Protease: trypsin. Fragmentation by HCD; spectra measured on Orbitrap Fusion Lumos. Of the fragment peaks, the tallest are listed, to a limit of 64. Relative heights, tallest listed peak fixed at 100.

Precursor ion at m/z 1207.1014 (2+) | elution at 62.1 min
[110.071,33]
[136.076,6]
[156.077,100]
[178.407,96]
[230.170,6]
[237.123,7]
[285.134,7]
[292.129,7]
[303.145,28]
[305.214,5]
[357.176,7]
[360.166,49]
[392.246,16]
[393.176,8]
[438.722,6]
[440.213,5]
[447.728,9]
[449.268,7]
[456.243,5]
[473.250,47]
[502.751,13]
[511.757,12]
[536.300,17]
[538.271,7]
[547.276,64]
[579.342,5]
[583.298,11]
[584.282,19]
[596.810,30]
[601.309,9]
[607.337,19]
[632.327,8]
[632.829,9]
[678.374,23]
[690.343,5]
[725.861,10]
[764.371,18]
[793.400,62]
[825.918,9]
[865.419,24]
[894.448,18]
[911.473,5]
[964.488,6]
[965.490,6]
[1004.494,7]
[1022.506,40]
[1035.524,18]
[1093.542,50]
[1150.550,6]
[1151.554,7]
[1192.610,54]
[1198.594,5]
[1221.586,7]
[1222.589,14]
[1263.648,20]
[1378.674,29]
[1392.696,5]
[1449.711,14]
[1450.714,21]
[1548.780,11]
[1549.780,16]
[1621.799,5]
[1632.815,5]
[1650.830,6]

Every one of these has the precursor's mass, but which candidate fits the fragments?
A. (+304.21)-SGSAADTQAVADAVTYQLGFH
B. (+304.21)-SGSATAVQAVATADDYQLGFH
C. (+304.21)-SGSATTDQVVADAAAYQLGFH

(+304.21)-SGSAADTQAVADAVTYQLGFH, choice A.

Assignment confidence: 99%
Assignments: 156.08 [y1] | 303.15 [y2] | 360.17 [y3] | 473.25 [y4] | 601.31 [y5] | 764.37 [y6] | 865.42 [y7] | 964.49 [y8] | 1035.52 [y9] | 1150.55 [y10] | 1221.59 [y11] | 392.25 [b1] | 449.27 [b2] | 536.30 [b3] | 607.34 [b4] | 678.37 [b5] | 793.40 [b6] | 894.45 [b7] | 1022.51 [b8] | 1093.54 [b9] | 1192.61 [b10] | 1263.65 [b11] | 1378.67 [b12] | 1449.71 [b13] | 1548.78 [b14] | 285.13 [y2-H2O] | 584.28 [y5-NH3] | 1004.49 [b8-H2O] | 1632.82 [b15-NH3] | 579.34 [a4] | 1198.59 [parent-NH3 2+] | 292.13 [int(YQ)] | 357.18 [int(AVAD)] | 393.18 [int(TYQ)] | 110.07 [immonium H] | 136.08 [immonium Y] | 305.21 [whole tag] | 965.49 [y8 13C] | 1151.55 [y10 13C] | 1450.71 [b13 13C] | 1549.78 [b14 13C]